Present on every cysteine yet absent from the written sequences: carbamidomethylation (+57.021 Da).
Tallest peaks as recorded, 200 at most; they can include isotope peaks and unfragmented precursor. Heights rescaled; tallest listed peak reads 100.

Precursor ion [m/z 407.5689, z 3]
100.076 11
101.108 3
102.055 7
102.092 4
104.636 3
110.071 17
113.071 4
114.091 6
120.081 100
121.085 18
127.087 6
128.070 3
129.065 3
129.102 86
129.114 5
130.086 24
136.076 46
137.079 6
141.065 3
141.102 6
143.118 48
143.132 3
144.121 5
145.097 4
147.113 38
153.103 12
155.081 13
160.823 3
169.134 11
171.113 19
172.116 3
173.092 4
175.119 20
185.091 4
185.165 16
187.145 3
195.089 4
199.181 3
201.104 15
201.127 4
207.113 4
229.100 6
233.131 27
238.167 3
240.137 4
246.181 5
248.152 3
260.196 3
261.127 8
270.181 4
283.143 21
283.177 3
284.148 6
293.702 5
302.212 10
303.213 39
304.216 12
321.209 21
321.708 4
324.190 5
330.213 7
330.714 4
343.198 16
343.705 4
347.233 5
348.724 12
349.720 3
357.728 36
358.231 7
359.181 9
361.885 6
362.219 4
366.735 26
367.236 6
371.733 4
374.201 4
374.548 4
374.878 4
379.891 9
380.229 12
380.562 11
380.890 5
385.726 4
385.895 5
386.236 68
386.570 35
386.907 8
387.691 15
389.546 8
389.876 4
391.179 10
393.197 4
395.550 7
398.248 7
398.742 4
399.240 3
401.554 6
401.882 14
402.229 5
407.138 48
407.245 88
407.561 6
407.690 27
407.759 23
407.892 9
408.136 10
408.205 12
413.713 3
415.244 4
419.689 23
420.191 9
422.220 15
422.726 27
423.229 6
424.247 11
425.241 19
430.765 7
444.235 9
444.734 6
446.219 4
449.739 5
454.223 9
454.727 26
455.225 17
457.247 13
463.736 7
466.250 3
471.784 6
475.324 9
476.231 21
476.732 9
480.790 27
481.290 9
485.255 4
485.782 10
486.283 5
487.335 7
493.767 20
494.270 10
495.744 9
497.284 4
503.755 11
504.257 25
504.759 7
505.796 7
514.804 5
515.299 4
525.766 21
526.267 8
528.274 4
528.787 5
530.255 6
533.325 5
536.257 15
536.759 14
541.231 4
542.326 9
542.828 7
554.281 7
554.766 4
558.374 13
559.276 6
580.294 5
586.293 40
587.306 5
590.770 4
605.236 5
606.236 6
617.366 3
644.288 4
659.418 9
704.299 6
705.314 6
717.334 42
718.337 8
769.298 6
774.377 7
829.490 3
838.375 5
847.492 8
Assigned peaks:
m/z 129.10: y1-H2O
m/z 386.24: p-CH4SO+++
m/z 147.11: y1
m/z 357.73: y6-H2O++
m/z 386.57: p-CH4SO+++ isotope
m/z 480.79: y8++
m/z 233.13: a2
m/z 366.74: y6++
m/z 130.09: y1-NH3
m/z 425.24: b4-CH4SO
m/z 424.25: y7++
m/z 302.21: y5++
m/z 481.29: y8++ isotope
m/z 475.32: y4
m/z 386.91: p-CH4SO+++ 2nd isotope
m/z 847.49: y7
m/z 261.13: b2
m/z 358.23: y6-H2O++ isotope
m/z 102.06: imm. E
m/z 554.28: b5-CH4SO
m/z 471.78: y8-H2O++
m/z 367.24: y6++ isotope
m/z 246.18: y2
m/z 528.79: b9-H2O++
m/z 293.70: y5-NH3++
m/z 415.24: y7-H2O++
m/z 101.11: imm. K
m/z 238.17: y4++
Top candidate: M[Oxidation]IIDEKKTVK - 99%
Elemental formula: C53H97N13O17S
Theoretical neutral mass: 1219.6846 Da
Mass error: +0.2 ppm
Matched intensity: 24%
Backbone bonds with an ion: 7 of 9
Observed mass: 1219.685 Da
Order not fixed by the main ion series: M1-I2, K7-T8

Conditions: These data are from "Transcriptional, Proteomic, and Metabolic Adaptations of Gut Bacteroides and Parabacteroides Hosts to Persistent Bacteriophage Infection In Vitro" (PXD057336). Peptides were produced with trypsin as the protease. The instrument was Orbitrap Exploris 480, and the fragmentation method was HCD.